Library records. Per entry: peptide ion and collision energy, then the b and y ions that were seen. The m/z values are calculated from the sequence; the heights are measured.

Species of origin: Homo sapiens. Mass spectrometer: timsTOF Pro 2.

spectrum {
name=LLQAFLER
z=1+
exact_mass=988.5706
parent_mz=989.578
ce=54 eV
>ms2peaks
815.466	38.8% [b7]
763.410	64.6% [y6]
573.340	68.9% [b5]
417.246	78.5% [y3]
355.234	100.0% [b3]
304.162	84.5% [y2]
}

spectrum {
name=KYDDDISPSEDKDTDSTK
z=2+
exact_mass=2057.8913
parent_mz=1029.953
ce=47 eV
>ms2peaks
1309.575	29.8% [y12]
1265.517	52.9% [b11]
1222.543	37.2% [y11]
1021.447	75.2% [b9]
909.416	70.3% [y8]
837.362	62.8% [b7]
794.389	70.3% [y7]
750.330	100.0% [b6]
637.246	55.4% [b5]
522.219	81.0% [b4]
335.193	71.9% [y3]
}

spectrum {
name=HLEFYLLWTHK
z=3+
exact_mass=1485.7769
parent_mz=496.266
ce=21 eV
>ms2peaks
803.409	32.3% [b6]
797.467	38.2% [y6]
690.325	55.9% [b5]
684.383	65.8% [y5]
571.299	41.3% [y4]
527.261	53.2% [b4]
402.208	59.9% [b6 2+]
385.219	34.6% [y3]
380.193	100.0% [b3]
}

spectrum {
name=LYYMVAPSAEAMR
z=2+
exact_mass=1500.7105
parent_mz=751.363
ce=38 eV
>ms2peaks
1225.570	29.3% [y11]
1062.507	49.7% [y10]
931.467	100.0% [y9]
832.398	92.8% [y8]
761.361	85.0% [y7]
670.327	48.5% [b5]
577.276	38.9% [y5]
440.218	63.5% [b3]
277.155	46.1% [b2]
}

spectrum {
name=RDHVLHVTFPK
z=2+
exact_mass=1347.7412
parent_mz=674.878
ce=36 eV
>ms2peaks
1105.590	68.9% [b9]
1077.620	32.8% [y9]
940.561	76.9% [y8]
857.474	11.9% [b7]
758.406	49.1% [b6]
621.347	55.9% [b5]
591.350	70.6% [y5]
508.263	21.5% [b4]
391.234	100.0% [y3]
}

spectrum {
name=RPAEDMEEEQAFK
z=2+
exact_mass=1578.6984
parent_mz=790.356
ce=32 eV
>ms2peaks
1433.600	85.3% [b12]
1286.532	43.4% [b11]
1215.495	43.4% [b10]
1087.436	65.0% [b9]
1011.445	72.0% [y8]
958.393	99.3% [b8]
829.351	41.3% [b7]
700.308	100.0% [b6]
569.268	55.2% [b5]
493.277	69.2% [y4]
365.218	95.1% [y3]
}

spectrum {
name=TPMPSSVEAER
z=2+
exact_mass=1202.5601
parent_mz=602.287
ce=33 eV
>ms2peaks
1005.467	100.0% [y9]
874.427	29.8% [y8]
777.374	52.4% [y7]
700.333	39.3% [b7]
690.342	7.4% [y6]
603.310	49.7% [y5]
514.233	21.2% [b5]
504.241	43.3% [y4]
375.199	39.9% [y3]
330.148	30.1% [b3]
}

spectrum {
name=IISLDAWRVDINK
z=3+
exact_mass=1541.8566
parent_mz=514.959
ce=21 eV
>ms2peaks
930.516	5.2% [y7]
715.394	13.1% [y12 2+]
658.852	100.0% [y11 2+]
615.336	8.6% [y10 2+]
585.319	22.1% [b10 2+]
374.240	11.3% [y3]
227.175	12.1% [b2]
}

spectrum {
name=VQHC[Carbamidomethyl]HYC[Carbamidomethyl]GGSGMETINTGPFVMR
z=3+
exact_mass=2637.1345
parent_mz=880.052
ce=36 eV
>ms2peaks
1395.676	3.7% [y12]
1264.635	46.1% [y11]
1166.998	41.6% [b21 2+]
1135.593	28.4% [y10]
1117.464	42.0% [b20 2+]
1057.466	49.8% [y19 2+]
1034.545	14.8% [y9]
985.377	20.2% [b7]
966.893	39.1% [b17 2+]
921.461	37.9% [y8]
916.369	19.8% [b16 2+]
859.348	62.9% [b15 2+]
807.418	25.5% [y7]
802.806	32.9% [b14 2+]
752.282	70.4% [b13 2+]
706.370	27.1% [y6]
698.342	60.5% [y12 2+]
687.760	100.0% [b12 2+]
662.283	42.0% [b5]
649.349	30.0% [y5]
622.240	62.9% [b11 2+]
593.729	58.0% [b10 2+]
550.213	41.2% [b9 2+]
525.224	42.8% [b4]
517.776	25.9% [y9 2+]
493.192	62.9% [b7 2+]
365.193	23.5% [b3]
325.178	65.0% [y5 2+]
306.159	31.7% [y2]
}

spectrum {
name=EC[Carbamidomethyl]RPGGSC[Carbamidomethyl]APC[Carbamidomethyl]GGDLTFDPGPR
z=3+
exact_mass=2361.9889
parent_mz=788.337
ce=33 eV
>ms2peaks
1388.626	19.9% [y13]
1131.543	26.8% [y11]
1037.465	30.1% [y20 2+]
1017.500	13.7% [y9]
975.377	38.6% [b9]
969.382	20.6% [b18 2+]
904.340	23.5% [b8]
902.473	22.2% [y8]
789.389	22.2% [y7]
787.811	32.3% [b15 2+]
744.309	26.5% [b7]
694.817	48.4% [y13 2+]
688.341	25.2% [y6]
673.755	29.7% [b13 2+]
645.245	100.0% [b12 2+]
616.734	26.5% [b11 2+]
541.273	29.7% [y5]
536.719	42.8% [b10 2+]
488.192	37.6% [b9 2+]
426.246	23.2% [y4]
}

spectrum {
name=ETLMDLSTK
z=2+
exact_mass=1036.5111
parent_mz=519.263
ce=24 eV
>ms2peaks
908.476	35.4% [y8]
807.428	88.4% [y7]
694.344	65.3% [y6]
563.304	100.0% [y5]
448.277	37.1% [y4]
344.182	32.7% [b3]
335.193	44.6% [y3]
248.160	63.7% [y2]
}

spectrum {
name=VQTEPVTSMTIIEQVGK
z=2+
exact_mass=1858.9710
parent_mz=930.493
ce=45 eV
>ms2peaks
1402.761	47.5% [y13]
1206.640	73.7% [y11]
1187.598	72.0% [b11]
1105.592	69.5% [y10]
1074.514	39.0% [b10]
1018.560	100.0% [y9]
887.520	99.2% [y8]
842.425	72.0% [b8]
786.472	22.0% [y7]
755.393	33.9% [b7]
673.388	99.2% [y6]
654.346	87.3% [b6]
560.304	95.8% [y5]
458.225	72.0% [b4]
431.261	52.5% [y4]
329.182	99.2% [b3]
228.134	7.6% [b2]
}

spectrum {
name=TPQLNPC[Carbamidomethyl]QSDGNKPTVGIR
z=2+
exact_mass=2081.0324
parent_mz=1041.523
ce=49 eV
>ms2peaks
1642.797	32.2% [y15]
1143.612	43.3% [y11]
941.553	49.7% [y9]
939.435	49.1% [b8]
770.488	26.3% [y7]
642.393	39.8% [y6]
554.293	65.5% [b5]
444.293	100.0% [y4]
}

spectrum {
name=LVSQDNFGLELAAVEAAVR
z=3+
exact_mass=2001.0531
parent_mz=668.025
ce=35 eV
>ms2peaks
1103.537	39.4% [b10]
1028.573	30.1% [y10]
974.494	39.0% [b9]
899.531	58.7% [y9]
804.389	23.0% [b7]
786.447	100.0% [y8]
715.410	23.5% [y7]
657.320	34.3% [b6]
644.373	83.5% [y6]
545.304	66.2% [y5]
416.262	35.2% [y4]
393.727	16.0% [y8 2+]
322.690	64.8% [y6 2+]
}